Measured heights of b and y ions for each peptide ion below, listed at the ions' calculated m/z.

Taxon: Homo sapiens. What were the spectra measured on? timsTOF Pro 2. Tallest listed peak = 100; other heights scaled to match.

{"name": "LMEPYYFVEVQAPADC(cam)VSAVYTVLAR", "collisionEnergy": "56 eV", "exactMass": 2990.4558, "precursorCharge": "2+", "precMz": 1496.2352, "mass": [359.240, 374.174, 559.356, 634.291, 722.420, 821.488, 944.422, 1043.491, 1172.533, 1470.697, 1521.773, 1592.810], "rel": [58, 26, 26, 26, 61, 100, 55, 63, 87, 71, 26, 29], "assignment": ["y3", "b3", "y5", "b5", "y6", "y7", "b7", "b8", "b9", "b12", "y14", "y15"]}

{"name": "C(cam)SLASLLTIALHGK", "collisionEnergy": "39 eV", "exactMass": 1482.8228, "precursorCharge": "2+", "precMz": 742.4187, "mass": [341.193, 361.154, 454.277, 525.314, 739.446, 965.614, 1052.646, 1236.767], "rel": [21, 43, 100, 23, 98, 53, 19, 40], "assignment": ["y3", "b3", "y4", "y5", "y7", "y9", "y10", "y12"]}

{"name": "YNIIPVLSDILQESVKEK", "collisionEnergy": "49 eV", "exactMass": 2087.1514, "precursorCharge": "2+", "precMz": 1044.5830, "mass": [278.114, 391.198, 504.282, 590.351, 700.403, 719.393, 813.487, 847.452, 960.536, 1015.546, 1188.647, 1275.679, 1388.763, 1487.832, 1584.884, 1585.847], "rel": [77, 100, 60, 21, 20, 23, 29, 43, 23, 5, 7, 22, 20, 14, 40, 38], "assignment": ["b2", "b3", "b4", "y5", "b6", "y6", "b7", "y7", "y8", "b9", "y10", "y11", "y12", "y13", "y14", "b14"]}

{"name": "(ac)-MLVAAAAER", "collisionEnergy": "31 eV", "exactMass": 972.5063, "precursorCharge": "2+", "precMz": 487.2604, "mass": [287.142, 375.199, 386.211, 446.236, 517.273, 588.310, 687.378, 800.462], "rel": [9, 9, 19, 5, 19, 100, 34, 6], "assignment": ["b2", "y3", "b3", "y4", "y5", "y6", "y7", "y8"]}

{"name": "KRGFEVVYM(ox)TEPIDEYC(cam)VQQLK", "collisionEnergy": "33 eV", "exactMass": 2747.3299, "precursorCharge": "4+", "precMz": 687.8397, "mass": [388.210, 388.255, 490.272, 516.314, 614.313, 615.382, 618.336, 678.834, 696.845, 717.404, 727.361, 775.413, 816.473, 841.416, 905.938, 938.476, 1067.485, 1067.519, 1126.571, 1182.546, 1295.630, 1356.662, 1392.683], "rel": [41, 26, 15, 100, 69, 84, 62, 56, 51, 14, 43, 65, 12, 36, 56, 16, 72, 12, 12, 58, 15, 27, 12], "assignment": ["y6^2", "y3", "b8^2", "y4", "b10^2", "y5", "b5", "b11^2", "y11^2", "b6", "b12^2", "y6", "b7", "b14^2", "b15^2", "y7", "b17^2", "y8", "b9", "y9", "y10", "b11", "y11"]}

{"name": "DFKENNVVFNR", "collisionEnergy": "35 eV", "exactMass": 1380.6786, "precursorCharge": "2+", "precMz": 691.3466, "mass": [289.162, 391.198, 436.230, 520.240, 535.299, 634.283, 634.367, 748.326, 748.410, 862.453, 946.463, 991.496, 1093.531, 1119.591], "rel": [72, 48, 68, 96, 100, 46, 42, 23, 21, 21, 29, 67, 42, 30], "assignment": ["y2", "b3", "y3", "b4", "y4", "b5", "y5", "b6", "y6", "y7", "b8", "y8", "b9", "y9"]}

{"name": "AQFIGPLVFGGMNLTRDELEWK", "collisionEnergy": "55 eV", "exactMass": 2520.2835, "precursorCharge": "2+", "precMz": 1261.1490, "mass": [460.255, 462.235, 517.277, 575.319, 704.361, 975.489, 1548.748, 1695.816], "rel": [18, 22, 100, 87, 47, 36, 58, 18], "assignment": ["b4", "y3", "b5", "y4", "y5", "y7", "y13", "y14"]}

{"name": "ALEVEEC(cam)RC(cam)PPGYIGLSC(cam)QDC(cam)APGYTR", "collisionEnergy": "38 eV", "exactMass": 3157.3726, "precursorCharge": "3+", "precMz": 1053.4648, "mass": [276.167, 314.171, 413.239, 439.230, 534.232, 542.282, 574.247, 593.304, 614.248, 622.774, 657.764, 664.341, 671.300, 671.325, 699.811, 742.816, 781.342, 799.359, 824.372, 837.884, 866.395, 922.937, 939.399, 966.453, 987.456, 1006.454, 1046.469, 1067.458, 1110.498, 1147.487, 1164.520, 1168.011, 1227.488, 1244.535, 1244.540, 1248.026, 1283.545, 1309.056, 1314.520, 1373.578, 1398.614, 1427.604, 1442.114, 1484.626, 1487.633, 1561.677, 1674.761], "rel": [44, 79, 73, 49, 100, 57, 87, 71, 44, 10, 34, 10, 27, 10, 31, 72, 39, 24, 65, 27, 32, 51, 26, 55, 39, 44, 36, 45, 75, 24, 51, 25, 10, 80, 31, 39, 43, 58, 94, 56, 12, 28, 23, 15, 47, 23, 32], "assignment": ["y2", "b3", "b4", "y3", "y9^2", "b5", "b9^2", "y5", "y10^2", "b10^2", "y11^2", "y6", "b11^2", "b6", "b12^2", "y13^2", "b13^2", "y14^2", "y7", "b14^2", "b15^2", "b16^2", "y8", "b17^2", "b8", "y18^2", "b18^2", "y9", "b19^2", "b9", "y20^2", "b20^2", "y10", "y21^2", "b10", "b21^2", "b22^2", "y22^2", "y11", "y23^2", "b12", "y12", "b25^2", "y13", "y25^2", "b13", "b14"]}

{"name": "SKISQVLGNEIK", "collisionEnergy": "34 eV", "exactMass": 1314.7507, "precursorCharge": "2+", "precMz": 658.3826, "mass": [329.218, 389.239, 416.250, 503.282, 560.304, 673.388, 772.456, 900.515, 987.547, 1100.631], "rel": [100, 26, 35, 76, 26, 30, 12, 64, 41, 29], "assignment": ["b3", "y3", "b4", "y4", "y5", "y6", "y7", "y8", "y9", "y10"]}

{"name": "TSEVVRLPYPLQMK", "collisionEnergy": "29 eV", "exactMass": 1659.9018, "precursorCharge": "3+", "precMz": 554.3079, "mass": [278.153, 308.678, 336.687, 406.212, 417.198, 519.296, 616.349, 622.863, 672.367, 672.397, 736.918, 780.434, 785.452, 876.465, 989.549, 1045.568], "rel": [29, 35, 27, 45, 42, 52, 91, 47, 55, 100, 54, 87, 14, 41, 14, 26], "assignment": ["y2", "y5^2", "b6^2", "y3", "b4", "y4", "y5", "y10^2", "b6", "y11^2", "y12^2", "y13^2", "b7", "y7", "y8", "b9"]}